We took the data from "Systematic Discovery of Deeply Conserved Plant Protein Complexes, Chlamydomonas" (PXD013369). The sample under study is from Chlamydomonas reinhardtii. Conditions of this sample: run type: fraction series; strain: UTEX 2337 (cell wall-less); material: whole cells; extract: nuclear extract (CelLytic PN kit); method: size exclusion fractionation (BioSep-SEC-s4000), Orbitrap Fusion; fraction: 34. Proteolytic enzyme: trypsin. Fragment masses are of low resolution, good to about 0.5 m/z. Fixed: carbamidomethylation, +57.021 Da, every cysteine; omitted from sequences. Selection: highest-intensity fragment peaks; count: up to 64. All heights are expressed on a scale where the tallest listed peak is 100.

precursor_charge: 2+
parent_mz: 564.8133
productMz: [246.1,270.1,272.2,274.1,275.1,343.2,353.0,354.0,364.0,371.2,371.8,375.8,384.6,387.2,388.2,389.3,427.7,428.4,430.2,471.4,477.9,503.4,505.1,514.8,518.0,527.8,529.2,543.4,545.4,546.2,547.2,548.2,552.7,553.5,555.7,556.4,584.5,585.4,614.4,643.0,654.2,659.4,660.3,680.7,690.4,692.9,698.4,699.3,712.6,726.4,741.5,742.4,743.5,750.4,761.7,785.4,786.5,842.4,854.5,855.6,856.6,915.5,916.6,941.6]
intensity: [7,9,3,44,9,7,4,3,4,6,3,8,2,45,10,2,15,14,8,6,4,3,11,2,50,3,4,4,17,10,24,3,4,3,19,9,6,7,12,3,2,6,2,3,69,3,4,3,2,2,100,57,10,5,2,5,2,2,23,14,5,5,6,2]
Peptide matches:
  ANSNVVRNVR (more likely than not)
  SWLPTLSAPR via the M+1 peak (less likely)
Peak annotations for the leading candidate: y2 274.1, b4 387.2, b8^2 428.4, prec-18^2 555.7, b6 585.4, b7 741.5